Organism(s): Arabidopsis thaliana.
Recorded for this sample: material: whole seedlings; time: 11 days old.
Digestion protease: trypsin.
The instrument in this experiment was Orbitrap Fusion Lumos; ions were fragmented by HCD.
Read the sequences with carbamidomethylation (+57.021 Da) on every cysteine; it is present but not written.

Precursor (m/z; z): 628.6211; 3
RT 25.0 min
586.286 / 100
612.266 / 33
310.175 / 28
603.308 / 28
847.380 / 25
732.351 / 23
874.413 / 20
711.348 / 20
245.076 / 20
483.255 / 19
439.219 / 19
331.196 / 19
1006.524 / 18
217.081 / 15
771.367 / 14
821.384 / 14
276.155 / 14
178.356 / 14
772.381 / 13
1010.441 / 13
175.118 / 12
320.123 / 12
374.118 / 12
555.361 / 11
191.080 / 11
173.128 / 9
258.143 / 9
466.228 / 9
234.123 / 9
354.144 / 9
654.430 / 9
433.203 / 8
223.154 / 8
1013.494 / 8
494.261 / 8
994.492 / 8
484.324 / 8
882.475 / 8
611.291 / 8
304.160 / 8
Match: KPEQPMYYDEGLEER - 0.99
Modified residues: none; Theoretical neutral mass: 1882.8407 Da; Share of listed intensity explained: 44%; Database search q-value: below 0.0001; Neutral mass: 1882.841 Da
Peak annotations: [(175.118, "y(1)"), (304.160, "y(2)"), (433.203, "y(3)"), (466.228, "b(4)-17"), (483.255, "b(4)"), (586.286, "y(5)-17"), (603.308, "y(5)"), (711.348, "b(6)"), (732.351, "y(6)"), (847.380, "y(7)"), (874.413, "b(7)"), (1010.441, "y(8)")]
Probable second peptide in the scan: DEEINYYPSK (2+, m/z 629.29): b(2) 245.076, y(3) 331.196, b(3) 374.118, y(4) 494.261, y(6) 771.367, y(8) 1013.494